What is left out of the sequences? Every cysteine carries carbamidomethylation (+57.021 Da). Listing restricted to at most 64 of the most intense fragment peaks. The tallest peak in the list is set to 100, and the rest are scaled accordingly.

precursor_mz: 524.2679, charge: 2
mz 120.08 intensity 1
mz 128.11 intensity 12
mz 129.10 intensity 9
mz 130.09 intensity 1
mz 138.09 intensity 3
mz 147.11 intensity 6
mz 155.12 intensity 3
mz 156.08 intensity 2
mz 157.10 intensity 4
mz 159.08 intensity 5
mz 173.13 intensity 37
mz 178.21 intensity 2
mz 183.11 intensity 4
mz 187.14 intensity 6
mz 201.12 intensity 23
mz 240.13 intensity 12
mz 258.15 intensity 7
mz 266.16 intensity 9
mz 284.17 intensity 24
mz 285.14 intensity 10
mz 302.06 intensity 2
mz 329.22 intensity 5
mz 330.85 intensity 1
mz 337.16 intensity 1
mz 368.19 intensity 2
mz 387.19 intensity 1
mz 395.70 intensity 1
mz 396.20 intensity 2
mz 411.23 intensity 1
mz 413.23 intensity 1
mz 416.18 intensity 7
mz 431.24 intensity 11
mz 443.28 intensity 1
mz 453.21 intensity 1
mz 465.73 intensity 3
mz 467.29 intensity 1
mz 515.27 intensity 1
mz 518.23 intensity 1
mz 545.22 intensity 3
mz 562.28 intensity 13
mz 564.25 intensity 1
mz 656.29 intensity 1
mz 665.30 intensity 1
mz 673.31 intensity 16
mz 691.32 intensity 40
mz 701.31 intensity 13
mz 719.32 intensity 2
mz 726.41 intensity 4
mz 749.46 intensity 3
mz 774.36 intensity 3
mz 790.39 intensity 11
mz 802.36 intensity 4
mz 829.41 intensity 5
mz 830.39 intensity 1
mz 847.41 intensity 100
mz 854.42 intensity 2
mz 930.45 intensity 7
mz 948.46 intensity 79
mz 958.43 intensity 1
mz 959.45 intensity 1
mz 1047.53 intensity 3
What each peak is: 847.41: y7, 948.46: y8, 691.32: y5, 173.13: a2, 284.17: y2, 201.12: b2, 673.31: y5-H2O, 562.28: y4, 240.13: b3-H2O, 790.39: y6, 431.24: y3, 285.14: internal-FH, 129.10: y1-H2O, 266.16: y2-H2O, 930.45: y8-H2O, 258.15: b3, 416.18: internal-MFH, 147.11: y1, 159.08: internal-TG, 183.11: b2-H2O, 157.10: internal-GV, 545.22: internal-EMFH, 1047.53: prec, 465.73: y8-H2O^2, 387.19: y6-NH3^2, 830.39: y7-NH3, 395.70: y6^2, 337.16: y5-H2O^2, 413.23: y3-H2O, 515.27: prec-H2O^2, 130.09: y1-NH3, 120.08: imm(F)
Possible identities:
  VTGVEMFHK, probability 0.99
PTMs: none; Formula: C47H74N12O13S; Backbone bonds with an ion: 8 of 8; Measured neutral mass: 1046.521 Da; Termini: one end was not made by the enzyme; Residues whose order the peaks leave open: none

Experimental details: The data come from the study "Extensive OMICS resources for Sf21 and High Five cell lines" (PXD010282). The study's record names Spodoptera frugiperda and Trichoplusia ni. The sample: strain: High Five; material: cells; extract: tryptic peptides, high pH reversed-phase prefractionated; method: MaxQuant Andromeda peak list, HCD FTMS. Cleaved with trypsin. These are deconvoluted peaks, so an ion of higher charge, the precursor included, can appear at its 1+ m/z.